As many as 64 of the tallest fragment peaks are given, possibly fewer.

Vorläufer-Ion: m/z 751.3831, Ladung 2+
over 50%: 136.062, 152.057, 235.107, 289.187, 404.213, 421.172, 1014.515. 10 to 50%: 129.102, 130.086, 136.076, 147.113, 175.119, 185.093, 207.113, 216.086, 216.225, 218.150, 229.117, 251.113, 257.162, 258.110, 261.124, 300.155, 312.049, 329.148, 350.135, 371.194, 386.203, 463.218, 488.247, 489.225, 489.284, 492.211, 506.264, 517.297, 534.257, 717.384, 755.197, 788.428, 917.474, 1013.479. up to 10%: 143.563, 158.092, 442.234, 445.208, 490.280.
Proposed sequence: TTERPEAVEAGSVR [0.90]
Molecular formula: C61H104N20O24
Error: -1.1 ppm
Explained intensity: 27%
Cleavages seen: 6 of 13
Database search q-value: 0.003
Observed mass: 1500.752 Da
Specificity: one end was not made by the enzyme
Order taken from the database: T1-R4, V8-E9, A10-V13
What each peak is:
175.12 → y1+
489.28 → y5+
717.38 → y7+
788.43 → y8+
917.47 → y9+
1014.52 → y10+
488.25 → b4+
1013.48 → b9+
158.09 → y1-NH3+
257.16 → y2-NH3+
386.20 → y8-NH3++
185.09 → b2-H2O+
534.26 → b10-NH3++
258.11 → int. EAG
300.16 → int. EAV
371.19 → int. AVEA

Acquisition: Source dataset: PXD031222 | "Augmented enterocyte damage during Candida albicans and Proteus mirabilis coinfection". The study's record names Candida albicans and Proteus mirabilis HI4320. Recorded for this sample: strain: HI4320; medium: KBM cell culture medium; treatment: none (unconditioned medium); time: 5 h. Proteolysis: trypsin. The instrument in this experiment was Q Exactive HF.